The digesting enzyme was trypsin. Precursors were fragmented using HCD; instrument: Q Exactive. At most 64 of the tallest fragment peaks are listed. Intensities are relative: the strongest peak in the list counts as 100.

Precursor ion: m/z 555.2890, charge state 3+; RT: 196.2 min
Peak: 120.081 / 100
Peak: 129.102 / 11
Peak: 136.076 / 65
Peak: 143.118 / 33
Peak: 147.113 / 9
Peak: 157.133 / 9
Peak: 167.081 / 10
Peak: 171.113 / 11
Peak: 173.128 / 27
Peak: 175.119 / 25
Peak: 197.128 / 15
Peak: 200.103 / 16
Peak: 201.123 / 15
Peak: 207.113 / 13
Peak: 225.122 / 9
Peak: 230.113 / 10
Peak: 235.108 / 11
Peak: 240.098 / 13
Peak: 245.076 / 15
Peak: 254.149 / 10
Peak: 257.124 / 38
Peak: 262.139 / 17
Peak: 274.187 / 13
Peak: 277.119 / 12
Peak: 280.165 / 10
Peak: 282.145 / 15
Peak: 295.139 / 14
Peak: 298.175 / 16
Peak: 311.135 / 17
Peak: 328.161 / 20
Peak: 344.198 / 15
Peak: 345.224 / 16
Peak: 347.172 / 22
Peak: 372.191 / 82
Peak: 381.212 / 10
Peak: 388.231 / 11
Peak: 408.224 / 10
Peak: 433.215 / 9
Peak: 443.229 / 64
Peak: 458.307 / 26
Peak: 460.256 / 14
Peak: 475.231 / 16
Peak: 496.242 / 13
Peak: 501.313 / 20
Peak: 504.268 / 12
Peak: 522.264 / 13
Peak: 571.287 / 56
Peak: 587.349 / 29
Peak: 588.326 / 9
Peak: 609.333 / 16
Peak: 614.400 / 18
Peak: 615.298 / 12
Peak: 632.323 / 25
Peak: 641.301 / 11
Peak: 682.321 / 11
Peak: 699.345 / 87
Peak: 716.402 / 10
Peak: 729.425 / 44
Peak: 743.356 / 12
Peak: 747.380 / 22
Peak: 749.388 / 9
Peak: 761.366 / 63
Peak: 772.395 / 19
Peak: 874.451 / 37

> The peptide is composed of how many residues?
Number of residues: 15.

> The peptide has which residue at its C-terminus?
Lysine, K.

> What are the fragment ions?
[(147.11, "y1 +K"), (262.14, "y2 +D"), (504.27, "y4 +EI"), (632.32, "y5 +Q"), (761.37, "y6 +E"), (874.45, "y7 +L"), (747.38, "y13 2+"), (171.11, "b2 +GL"), (129.10, "y1-H2O"), (615.30, "y5-NH3"), (743.36, "y6-H2O"), (254.15, "b3-H2O"), (609.33, "b7-H2O"), (772.40, "b8-H2O"), (143.12, "a2"), (136.08, "Y immonium")]

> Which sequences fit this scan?
* GLTQGVAYLEQEIDK (prob. 0.99)

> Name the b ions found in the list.
b2.

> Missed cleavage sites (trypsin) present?
Zero.